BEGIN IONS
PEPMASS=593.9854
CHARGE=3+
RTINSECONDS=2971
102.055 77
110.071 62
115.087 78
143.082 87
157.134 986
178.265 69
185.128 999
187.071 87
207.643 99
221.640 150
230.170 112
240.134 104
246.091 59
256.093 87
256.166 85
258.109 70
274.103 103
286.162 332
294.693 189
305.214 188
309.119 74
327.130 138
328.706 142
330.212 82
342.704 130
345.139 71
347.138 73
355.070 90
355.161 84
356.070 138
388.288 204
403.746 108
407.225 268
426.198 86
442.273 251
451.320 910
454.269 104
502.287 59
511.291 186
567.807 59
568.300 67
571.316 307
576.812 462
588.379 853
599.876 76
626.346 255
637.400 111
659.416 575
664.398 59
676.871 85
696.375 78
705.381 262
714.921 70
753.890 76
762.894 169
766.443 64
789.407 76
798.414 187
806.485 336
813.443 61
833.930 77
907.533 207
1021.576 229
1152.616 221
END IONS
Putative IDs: {"LAADGTVMNTFAHK[+304.2071]": "99%"}
Modified residues: a TMTpro tag on K14; Elemental formula: C72[13C]7H127N19[15N]2O23S; Calculated mass: 1778.9310 Da; Species: Mus musculus; Neutral mass: 1778.934 Da; Order not fixed by the main ion series: none
Fragment annotation: 451.320 is y1+ | 588.379 is y2+ | 294.693 is y2++ | 659.416 is y3+ | 330.212 is y3++ | 806.485 is y4+ | 403.746 is y4++ | 907.533 is y5+ | 454.269 is y5++ | 1021.576 is y6+ | 511.291 is y6++ | 1152.616 is y7+ | 576.812 is y7++ | 626.346 is y8++ | 676.871 is y9++ | 705.381 is y10++ | 762.894 is y11++ | 798.414 is y12++ | 833.930 is y13++ | 185.128 is b2+ | 256.166 is b3+ | 502.287 is y6-H2O++ | 567.807 is y7-H2O++ | 568.300 is y7-NH3++ | 696.375 is y10-H2O++ | 753.890 is y11-H2O++ | 789.407 is y12-H2O++ | 157.134 is a2+ | 115.087 is AA-CO internal | 143.082 is AA internal | 187.071 is AD internal | 246.091 is MN internal | 256.093 is DGT-H2O internal | 258.109 is AAD internal | 274.103 is DGT internal | 345.139 is ADGT internal | 347.138 is MNT internal | 110.071 is Imm-H | 305.214 is whole tag

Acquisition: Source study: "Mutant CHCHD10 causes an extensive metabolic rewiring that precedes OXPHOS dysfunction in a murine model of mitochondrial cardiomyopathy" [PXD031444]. Organism: Mus musculus. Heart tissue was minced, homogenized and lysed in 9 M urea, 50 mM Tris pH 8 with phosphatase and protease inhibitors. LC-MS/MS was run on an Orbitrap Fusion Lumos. Conditions of this sample: material: heart. Protein digestion was performed with trypsin. Precursors were fragmented using HCD; instrument: Orbitrap Fusion Lumos.